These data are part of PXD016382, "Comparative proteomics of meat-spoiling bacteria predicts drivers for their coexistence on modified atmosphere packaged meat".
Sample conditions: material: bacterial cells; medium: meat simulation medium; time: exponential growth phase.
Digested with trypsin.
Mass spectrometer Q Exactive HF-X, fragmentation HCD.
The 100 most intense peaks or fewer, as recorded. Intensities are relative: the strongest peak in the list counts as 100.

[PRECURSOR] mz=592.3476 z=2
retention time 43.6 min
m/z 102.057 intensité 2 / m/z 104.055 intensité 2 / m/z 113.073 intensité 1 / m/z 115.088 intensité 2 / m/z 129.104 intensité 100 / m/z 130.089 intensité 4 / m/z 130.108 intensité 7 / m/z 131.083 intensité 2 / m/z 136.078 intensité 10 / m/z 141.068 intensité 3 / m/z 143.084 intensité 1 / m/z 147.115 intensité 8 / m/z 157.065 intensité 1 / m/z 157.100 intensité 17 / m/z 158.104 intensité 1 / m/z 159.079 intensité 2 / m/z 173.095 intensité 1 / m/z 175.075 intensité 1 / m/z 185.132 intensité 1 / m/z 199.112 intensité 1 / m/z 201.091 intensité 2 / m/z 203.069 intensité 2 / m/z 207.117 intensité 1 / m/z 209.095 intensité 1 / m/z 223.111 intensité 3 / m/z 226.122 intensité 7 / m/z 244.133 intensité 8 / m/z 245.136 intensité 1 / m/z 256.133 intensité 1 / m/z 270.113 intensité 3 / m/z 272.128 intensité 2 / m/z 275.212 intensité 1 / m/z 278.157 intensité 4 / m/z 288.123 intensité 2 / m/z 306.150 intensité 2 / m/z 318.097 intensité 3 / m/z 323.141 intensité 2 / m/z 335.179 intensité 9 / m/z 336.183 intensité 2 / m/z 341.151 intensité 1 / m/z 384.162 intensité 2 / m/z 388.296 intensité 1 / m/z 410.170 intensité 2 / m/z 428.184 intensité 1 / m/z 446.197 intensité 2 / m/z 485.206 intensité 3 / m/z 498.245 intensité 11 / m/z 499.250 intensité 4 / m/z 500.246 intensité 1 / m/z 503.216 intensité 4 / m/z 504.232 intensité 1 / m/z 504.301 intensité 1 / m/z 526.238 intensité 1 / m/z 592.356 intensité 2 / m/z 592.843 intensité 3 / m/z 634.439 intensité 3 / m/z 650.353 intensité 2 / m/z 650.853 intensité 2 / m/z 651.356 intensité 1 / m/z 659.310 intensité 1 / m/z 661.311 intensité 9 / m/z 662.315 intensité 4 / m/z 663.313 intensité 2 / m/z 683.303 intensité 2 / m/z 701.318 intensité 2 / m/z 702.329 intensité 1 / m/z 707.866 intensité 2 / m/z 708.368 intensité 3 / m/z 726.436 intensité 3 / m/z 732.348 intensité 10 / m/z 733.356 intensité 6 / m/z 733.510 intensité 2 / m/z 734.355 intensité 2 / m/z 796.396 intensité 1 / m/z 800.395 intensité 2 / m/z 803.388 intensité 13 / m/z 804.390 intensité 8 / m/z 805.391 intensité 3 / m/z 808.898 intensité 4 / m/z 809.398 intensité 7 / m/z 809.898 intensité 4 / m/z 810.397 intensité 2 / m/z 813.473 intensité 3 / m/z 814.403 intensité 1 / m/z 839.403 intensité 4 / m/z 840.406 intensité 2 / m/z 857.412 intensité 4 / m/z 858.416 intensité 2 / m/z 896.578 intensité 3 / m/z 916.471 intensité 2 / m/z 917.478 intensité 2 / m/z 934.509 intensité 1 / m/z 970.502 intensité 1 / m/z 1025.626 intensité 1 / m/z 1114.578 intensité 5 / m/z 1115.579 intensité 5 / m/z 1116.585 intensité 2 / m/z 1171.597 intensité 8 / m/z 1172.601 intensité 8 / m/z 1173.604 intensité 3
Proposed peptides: {"GTEYVFVLKK": "good"}
Mods: none
Mass error: +13.3 ppm
Cleavages seen: 7 of 9
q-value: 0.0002
Observed mass: 1182.681 Da
Order not shown by the fragments: G1-T2, F6-V7
Identified fragments:
imm(E) 102.057
y1-H2O+ 129.104
y1-NH3+ 130.089
y1-H2O+ isotope 130.108
a2+ 131.083
imm(Y) 136.078
b2-H2O+ 141.068
y1+ 147.115
b2+ 159.079
b3-H2O+ 270.113
y2+ 275.212
b3+ 288.123
y3+ 388.296
y8-H2O++ 504.301
y5+ 634.439
y6+ 733.510
b7+ 796.396
y7+ 896.578
y8+ 1025.626
Likely also present: GVSDDKGPTIAAYYGMK/3 at m/z 591.63, with b2+ 157.100, b3+ 244.133, y2+ 278.157, y3+ 335.179, y4+ 498.245, b7+ 659.310, y5+ 661.311, y6+ 732.348, y7+ 803.388, b9+ 857.412, y8+ 916.471, b10+ 970.502, y10+ 1114.578, y11+ 1171.597